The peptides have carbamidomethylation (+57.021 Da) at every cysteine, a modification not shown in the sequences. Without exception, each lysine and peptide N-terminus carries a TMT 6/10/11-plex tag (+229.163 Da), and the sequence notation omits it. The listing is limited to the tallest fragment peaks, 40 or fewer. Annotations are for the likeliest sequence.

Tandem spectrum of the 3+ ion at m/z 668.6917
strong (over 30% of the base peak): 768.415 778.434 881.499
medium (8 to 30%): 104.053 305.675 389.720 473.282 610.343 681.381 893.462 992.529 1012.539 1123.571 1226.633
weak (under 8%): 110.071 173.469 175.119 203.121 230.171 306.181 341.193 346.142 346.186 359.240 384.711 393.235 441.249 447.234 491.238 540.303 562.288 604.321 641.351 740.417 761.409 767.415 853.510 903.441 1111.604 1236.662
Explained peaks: 104.053: immonium M, 110.071: immonium H, 175.119: y1, 230.171: tag ion, 305.675: y5^2, 341.193: y6^2, 346.142: int MVD, 359.240: y3, 389.720: y7^2, 393.235: b1, 447.234: y8^2, 473.282: y4, 491.238: int PAHNA, 540.303: b2, 562.288: y10^2, 604.321: int PAHNAI, 610.343: y5, 641.351: a3, 681.381: y6, 740.417: a4, 761.409: y7-NH3, 768.415: b4, 778.434: y7, 881.499: b5, 893.462: y8, 992.529: y9, 1012.539: b6, 1111.604: b7, 1123.571: y10, 1226.633: b8, 1236.662: y11
Assignment: YFEVIMVDPAHNAIR
Certainty: 99%
Other contenders: nothing close
Error: +1.6 ppm | Matched intensity: 95% | Backbone bonds with an ion: 12 of 14 | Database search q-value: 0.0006 | Source protein: Ribosomal protein L15 (CHLRE_02g091100v5, A0A2K3E189) | Protein's organism: Chlamydomonas reinhardtii

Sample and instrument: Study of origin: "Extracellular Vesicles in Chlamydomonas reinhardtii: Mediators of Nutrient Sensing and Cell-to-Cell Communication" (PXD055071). The sample was sourced from Chlamydomonas reinhardtii. Experimental condition: material: extracellular vesicles from culture medium. The peptides come from proteins digested with trypsin. Precursors were fragmented using HCD; instrument: Orbitrap Fusion.